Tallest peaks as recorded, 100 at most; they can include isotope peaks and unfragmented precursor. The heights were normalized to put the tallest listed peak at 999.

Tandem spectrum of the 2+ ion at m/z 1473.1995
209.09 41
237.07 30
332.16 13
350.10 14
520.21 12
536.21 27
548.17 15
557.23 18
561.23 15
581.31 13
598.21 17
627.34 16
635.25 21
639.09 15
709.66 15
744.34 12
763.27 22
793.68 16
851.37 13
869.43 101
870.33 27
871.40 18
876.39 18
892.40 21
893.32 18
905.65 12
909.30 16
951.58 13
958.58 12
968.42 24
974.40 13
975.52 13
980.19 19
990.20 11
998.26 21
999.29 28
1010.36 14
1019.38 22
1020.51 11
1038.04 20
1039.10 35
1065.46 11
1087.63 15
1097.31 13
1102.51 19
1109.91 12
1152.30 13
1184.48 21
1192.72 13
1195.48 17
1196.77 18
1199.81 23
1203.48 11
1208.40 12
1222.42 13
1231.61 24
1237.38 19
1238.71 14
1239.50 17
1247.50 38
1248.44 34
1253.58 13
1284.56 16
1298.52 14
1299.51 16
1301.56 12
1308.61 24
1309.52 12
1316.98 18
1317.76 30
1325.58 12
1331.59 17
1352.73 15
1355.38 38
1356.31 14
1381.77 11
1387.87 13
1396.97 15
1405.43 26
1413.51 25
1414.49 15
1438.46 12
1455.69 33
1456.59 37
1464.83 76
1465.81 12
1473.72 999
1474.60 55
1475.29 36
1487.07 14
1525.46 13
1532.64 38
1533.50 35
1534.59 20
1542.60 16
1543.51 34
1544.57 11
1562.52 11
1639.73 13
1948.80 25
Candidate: HVIADQEVMETNR(+10)VESVEPSENEASK(+8) 99%
Mods: a heavy SILAC label on R13 and a heavy SILAC label on K26
Elemental formula: C108[13C]12H195N29[15N]6O48S
Matched intensity: 15%
Precursor neutral mass: 2944.384 Da
Stretches of unproven order: H1-V2, A4-D5, Q6-V8, M9-E10, N12-E15, P19-K26
Assigned peaks:
  209.09 a2
  237.07 b2
  332.16 b3-H2O
  350.10 b3
  536.21 b5
  851.37 y8-H2O
  869.43 y8
  870.33 y8 13C
  892.40 b8
  998.26 y9
  1039.10 b18++
  1097.31 y10
  1152.30 b10
  1184.48 y11
  1253.58 b11
  1298.52 y23++
  1355.38 y24++

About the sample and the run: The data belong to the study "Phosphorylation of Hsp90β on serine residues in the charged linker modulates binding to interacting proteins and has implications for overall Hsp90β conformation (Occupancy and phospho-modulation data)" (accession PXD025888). The biological source of the sample is Homo sapiens. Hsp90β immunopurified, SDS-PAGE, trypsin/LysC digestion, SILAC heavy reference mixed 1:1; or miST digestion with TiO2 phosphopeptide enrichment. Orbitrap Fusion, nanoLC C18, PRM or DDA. Mass spectrometer used: Orbitrap Fusion. Fragment tolerance: 0.5 m/z.